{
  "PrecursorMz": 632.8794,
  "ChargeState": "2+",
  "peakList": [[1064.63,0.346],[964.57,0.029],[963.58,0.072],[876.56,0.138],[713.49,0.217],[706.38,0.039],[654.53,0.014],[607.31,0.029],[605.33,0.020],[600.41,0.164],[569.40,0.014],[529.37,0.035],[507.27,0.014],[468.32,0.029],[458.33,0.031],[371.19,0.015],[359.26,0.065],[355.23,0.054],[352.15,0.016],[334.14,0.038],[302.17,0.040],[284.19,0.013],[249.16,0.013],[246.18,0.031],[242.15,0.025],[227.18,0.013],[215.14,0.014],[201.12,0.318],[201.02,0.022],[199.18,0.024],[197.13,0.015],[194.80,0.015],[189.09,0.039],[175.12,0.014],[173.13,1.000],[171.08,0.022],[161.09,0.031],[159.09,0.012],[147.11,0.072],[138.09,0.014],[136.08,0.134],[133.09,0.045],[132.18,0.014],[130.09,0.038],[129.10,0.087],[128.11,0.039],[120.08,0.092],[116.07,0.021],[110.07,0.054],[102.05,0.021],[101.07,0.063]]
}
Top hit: TVTSYIAAVLVK
Est. probability: 0.99
Error: +0.3 ppm; Backbone bonds with an ion: 10 of 11; Source protein: Beta-lactamase (SAMN05444388_101731, A0A1M5H834); Species: Flavobacterium johnsoniae
Labelled peaks:
147.11 → y1
246.18 → y2
359.26 → y3
458.33 → y4
529.37 → y5
600.41 → y6
713.49 → y7
876.56 → y8
963.58 → y9
1064.63 → y10
201.12 → b2
302.17 → b3
129.10 → y1-H2O
130.09 → y1-NH3
371.19 → b4-H2O
173.13 → a2
161.09 → internal TS-CO
171.08 → internal TS-H2O
189.09 → internal TS
242.15 → internal AAV
334.14 → internal TSY-H2O
352.15 → internal TSY
355.23 → internal IAAV
136.08 → Y immonium

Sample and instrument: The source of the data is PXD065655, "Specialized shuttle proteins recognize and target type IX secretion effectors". Species sampled: Flavobacterium johnsoniae. Sample details: strain: CJ1827 (streptomycin-resistant derivative of ATCC 17061); material: cell lysate; medium: Casitone Yeast Extract (CYE); extract: anti-GFP co-immunoprecipitation after DSSO cross-linking. The protease here was trypsin. Spectra were acquired on Q Exactive Plus. Peaks come from MaxQuant's processed lists, in which most multiply charged fragments are given as 1+.